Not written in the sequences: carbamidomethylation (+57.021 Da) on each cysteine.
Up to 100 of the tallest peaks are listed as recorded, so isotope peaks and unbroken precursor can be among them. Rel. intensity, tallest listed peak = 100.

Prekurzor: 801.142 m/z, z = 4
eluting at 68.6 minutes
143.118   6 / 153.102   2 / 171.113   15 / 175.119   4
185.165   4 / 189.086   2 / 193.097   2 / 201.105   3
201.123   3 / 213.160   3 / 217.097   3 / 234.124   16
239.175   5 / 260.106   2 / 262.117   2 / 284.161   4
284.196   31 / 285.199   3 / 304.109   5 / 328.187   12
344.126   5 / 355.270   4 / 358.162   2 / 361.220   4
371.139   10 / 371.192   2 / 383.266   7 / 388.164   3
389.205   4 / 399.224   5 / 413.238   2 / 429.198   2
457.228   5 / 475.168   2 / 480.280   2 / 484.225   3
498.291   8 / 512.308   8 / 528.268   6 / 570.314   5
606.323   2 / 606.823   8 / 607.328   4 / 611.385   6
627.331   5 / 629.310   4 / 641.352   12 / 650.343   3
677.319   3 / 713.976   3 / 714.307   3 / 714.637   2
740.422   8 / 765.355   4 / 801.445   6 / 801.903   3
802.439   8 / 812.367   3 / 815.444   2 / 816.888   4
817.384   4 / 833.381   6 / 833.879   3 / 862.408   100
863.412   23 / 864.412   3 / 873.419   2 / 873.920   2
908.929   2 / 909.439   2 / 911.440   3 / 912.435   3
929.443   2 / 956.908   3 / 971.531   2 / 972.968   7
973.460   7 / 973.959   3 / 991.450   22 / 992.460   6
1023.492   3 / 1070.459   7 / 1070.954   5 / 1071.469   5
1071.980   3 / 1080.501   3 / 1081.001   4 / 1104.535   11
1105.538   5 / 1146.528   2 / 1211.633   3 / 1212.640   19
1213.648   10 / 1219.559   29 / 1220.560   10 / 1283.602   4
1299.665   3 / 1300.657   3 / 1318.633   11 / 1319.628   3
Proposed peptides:
* QMQLQGGSVLNTGAALSYVHANHFTEAGGSR	90%
Mods: none | Elemental formula: C136H213N43O45S | Theoretical neutral mass: 3200.5421 Da | From protein: Collagen alpha-3(VI) chain (COL6A3, E1BB91) | Position in protein: 707-737 | Observed mass: 3200.539 Da
Peak annotations:
371.139: b_3-NH3
972.968: y_19(2+)
1081.001: y_21(2+)+i
175.119: y_1
629.310: b_5
816.888: y_15(2+)
1283.602: y_12
817.384: y_15(2+)+i
911.440: b_9-H2O
677.319: y_7
812.367: b_8-H2O
1080.501: y_21(2+)
1023.492: y_20(2+)
484.225: b_4-NH3
388.164: b_3
260.106: b_2
1146.528: y_11
909.439: y_17(2+)+i
873.920: y_16(2+)+i
929.443: b_9
873.419: y_16(2+)
908.929: y_17(2+)
Probably mixed in: AVLVDLEPGTMDSVR (2+, m/z 801.41): b_2 171.113, b_3 284.196, y_3 361.220, b_4 383.266, b_5 498.291, b_7 740.422, y_7 765.355, y_8 862.408, y_9 991.450, y_10 1104.535, y_11 1219.559, y_12 1318.633

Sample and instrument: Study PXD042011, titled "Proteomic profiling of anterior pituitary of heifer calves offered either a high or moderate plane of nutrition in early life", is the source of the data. Derived from Bos taurus. Frozen pituitary tissue was bead-homogenised and the protein extracted, then digested with the PreOmics iST kit. Label-free LC-MS/MS used an M-Class UPLC coupled to a Q Exactive HF-X in random order. Proteins were quantified with MaxQuant. Conditions of this sample: material: anterior pituitary; time: 21 weeks of age. The digestion used trypsin. Ions fragmented via HCD.